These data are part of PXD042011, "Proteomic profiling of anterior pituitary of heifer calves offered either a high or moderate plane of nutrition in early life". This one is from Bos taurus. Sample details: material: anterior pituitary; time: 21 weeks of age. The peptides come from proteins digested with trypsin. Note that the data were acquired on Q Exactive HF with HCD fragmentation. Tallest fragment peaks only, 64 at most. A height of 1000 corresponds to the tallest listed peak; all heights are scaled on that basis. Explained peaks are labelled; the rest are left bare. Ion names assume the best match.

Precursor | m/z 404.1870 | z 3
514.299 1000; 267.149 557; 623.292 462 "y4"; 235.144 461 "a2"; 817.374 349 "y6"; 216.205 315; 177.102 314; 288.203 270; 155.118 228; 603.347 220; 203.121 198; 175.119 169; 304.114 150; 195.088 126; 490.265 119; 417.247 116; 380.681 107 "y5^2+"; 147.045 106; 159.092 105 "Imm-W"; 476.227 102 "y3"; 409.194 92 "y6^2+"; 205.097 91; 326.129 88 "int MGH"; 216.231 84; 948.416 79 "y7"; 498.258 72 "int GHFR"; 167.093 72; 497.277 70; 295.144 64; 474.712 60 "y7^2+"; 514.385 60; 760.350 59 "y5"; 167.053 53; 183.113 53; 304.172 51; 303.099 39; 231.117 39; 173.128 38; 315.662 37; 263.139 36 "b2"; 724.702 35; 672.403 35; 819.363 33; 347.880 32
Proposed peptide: YVMGHFRWD, probability 0.99
PTMs: none | Molecular formula: C57H75N15O13S | Monoisotopic mass: 1209.5389 Da | Mass error: +0.2 ppm | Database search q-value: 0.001 | Order not fixed by the main ion series: Y1-V2, R7-D9